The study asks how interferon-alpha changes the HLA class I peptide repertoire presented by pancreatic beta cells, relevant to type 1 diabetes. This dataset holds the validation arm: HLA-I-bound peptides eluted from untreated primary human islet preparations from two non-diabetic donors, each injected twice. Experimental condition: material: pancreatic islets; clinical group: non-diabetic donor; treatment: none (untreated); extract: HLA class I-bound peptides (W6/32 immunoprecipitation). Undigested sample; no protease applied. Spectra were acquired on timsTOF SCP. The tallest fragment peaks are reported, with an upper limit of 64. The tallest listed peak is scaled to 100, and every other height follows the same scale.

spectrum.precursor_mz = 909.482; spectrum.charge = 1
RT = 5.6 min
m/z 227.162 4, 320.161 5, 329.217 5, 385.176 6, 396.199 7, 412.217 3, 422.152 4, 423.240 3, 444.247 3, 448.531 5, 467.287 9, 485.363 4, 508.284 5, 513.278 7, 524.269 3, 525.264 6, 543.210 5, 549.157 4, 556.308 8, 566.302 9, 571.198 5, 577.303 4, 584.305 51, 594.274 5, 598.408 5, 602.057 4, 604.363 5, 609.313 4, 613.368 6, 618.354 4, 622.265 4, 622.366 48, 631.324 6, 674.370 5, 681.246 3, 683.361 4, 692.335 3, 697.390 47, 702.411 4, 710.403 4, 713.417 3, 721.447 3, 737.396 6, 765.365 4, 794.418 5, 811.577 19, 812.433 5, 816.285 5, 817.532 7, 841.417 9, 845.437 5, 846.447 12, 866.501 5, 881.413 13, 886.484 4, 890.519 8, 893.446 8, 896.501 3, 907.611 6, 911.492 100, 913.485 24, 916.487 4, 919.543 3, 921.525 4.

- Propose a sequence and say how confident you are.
  ATDPKAIGH
Estimated confidence: 99%
Competing matches: none

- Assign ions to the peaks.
  m/z 385.176: b4
m/z 412.217: int(DPKA)
m/z 508.284: y5-NH3
m/z 513.278: b5
m/z 556.308: a6
m/z 566.302: b6-H2O
m/z 584.305: b6
m/z 622.366: y6
m/z 697.390: b7
m/z 737.396: y7

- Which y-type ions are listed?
  y6 and y7.

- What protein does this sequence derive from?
  V-type proton ATPase 21 kDa proteolipid subunit c'' (ATP6V0B, Q99437), residues 120 to 128.